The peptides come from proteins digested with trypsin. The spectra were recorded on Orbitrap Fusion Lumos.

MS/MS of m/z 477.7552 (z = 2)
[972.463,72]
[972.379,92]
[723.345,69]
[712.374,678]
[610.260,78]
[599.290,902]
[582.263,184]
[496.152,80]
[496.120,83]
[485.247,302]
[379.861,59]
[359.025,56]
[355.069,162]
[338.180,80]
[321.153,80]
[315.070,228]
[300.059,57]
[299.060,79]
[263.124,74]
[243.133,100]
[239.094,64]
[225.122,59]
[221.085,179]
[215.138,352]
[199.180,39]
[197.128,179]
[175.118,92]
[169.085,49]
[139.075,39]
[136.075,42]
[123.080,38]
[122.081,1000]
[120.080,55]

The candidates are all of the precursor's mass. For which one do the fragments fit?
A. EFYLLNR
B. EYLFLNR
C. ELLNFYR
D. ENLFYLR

Candidate C, ELLNFYR.

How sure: 0.99
Peak annotations: 120.080 imm. F; 136.075 imm. Y; 175.118 y1; 215.138 a2; 225.122 b2-H2O; 243.133 b2; 321.153 y2-NH3; 338.180 y2; 485.247 y3; 582.263 y4-NH3; 599.290 y4; 712.374 y5